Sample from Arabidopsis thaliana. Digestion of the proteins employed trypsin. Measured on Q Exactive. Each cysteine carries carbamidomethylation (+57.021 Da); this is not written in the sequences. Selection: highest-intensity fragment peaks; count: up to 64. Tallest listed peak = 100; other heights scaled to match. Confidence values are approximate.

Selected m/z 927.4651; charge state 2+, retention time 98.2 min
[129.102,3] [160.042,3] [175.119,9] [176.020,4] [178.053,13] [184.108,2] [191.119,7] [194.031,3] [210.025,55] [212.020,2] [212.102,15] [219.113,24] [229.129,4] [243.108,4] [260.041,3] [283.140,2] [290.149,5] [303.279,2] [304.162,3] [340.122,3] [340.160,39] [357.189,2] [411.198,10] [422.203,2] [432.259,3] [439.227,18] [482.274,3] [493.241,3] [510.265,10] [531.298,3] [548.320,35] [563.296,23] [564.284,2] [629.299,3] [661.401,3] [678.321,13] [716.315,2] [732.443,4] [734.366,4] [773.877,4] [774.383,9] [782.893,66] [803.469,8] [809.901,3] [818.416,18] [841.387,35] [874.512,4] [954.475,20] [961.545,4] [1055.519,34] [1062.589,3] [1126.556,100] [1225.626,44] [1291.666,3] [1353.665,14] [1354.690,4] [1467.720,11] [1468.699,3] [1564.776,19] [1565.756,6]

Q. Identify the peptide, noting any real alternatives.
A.
#1 FAAPNQVATIYDMKER, confident

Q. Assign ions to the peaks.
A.
175.119 y1
184.108 PN-28 internal
191.119 a2
212.102 PN internal
219.113 b2
243.108 NQ internal
283.140 APN internal
290.149 b3
304.162 y2
340.160 PNQ internal
411.198 APNQ internal
432.259 y3
439.227 PNQV internal
510.265 PNQVA internal
563.296 y4
629.299 b6
678.321 y5
734.366 y12(2+)
774.383 y13-17(2+)
782.893 y13(2+)
809.901 y14-17(2+)
818.416 y14(2+)
841.387 y6
954.475 y7
1055.519 y8
1126.556 y9
1225.626 y10
1353.665 y11
1467.720 y12
1564.776 y13

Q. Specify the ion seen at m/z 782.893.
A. m/z 782.893 = y13(2+); the last 13 residues (PNQVATIYDMKER), charge 2+.

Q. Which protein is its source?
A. Photosynthetic NDH subunit of lumenal location 1, chloroplastic (PNSL1, O80634), residues 158 to 173 (shared; other genes: 2).